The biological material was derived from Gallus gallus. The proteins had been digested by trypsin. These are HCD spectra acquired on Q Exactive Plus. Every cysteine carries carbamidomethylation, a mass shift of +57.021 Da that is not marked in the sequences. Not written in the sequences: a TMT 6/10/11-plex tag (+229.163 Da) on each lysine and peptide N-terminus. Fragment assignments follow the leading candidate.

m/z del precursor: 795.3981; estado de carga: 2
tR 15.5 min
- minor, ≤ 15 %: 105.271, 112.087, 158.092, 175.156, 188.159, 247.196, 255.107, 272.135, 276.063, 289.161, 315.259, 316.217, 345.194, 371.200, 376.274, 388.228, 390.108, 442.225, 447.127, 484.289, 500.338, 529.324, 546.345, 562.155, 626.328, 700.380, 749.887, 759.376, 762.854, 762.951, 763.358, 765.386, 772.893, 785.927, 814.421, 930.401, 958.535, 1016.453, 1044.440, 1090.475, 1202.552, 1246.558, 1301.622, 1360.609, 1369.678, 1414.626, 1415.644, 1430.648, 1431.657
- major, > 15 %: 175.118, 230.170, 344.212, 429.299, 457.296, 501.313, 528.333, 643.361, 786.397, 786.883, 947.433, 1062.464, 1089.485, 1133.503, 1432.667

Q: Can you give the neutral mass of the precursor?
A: Computed: 1588.782 Da. Method: (m/z − 1.00728) × 2.

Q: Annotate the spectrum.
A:
y(8)	947.433
b(4)	643.361
y(4)	501.313
tag ion	230.170
b(1)	344.212
b(3)	528.333
y(9)	1062.464
b(2)	457.296
b(8)	1089.485
y(1)	175.118
p-17(2+)	786.883
y(10)	1133.503
a(2)	429.299
p-18(2+)	786.397
y(2)-17	272.135
a(1)	316.217
b(9)	1202.552
R-17 immonium	112.087
y(2)	289.161
y(3)	388.228
b(6)	814.421
y(9)-18	1044.440
b(5)	700.380
y(8)-17	930.401
y(1)-17	158.092
b(4)-17	626.328
a(3)	500.338
b(10)	1301.622
internal-DLVN	442.225
y(4)-17	484.289
internal-CD	276.063
y(3)-17	371.200
internal-NCD	390.108
internal-N(deam)GNC	447.127

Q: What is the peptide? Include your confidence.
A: NLAN(deam)GNCDLVNR
Chance of being right: 99%
Alternative assignments: none in contention

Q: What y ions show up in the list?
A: y1, y2, y3, y4, y8, y9 and y10.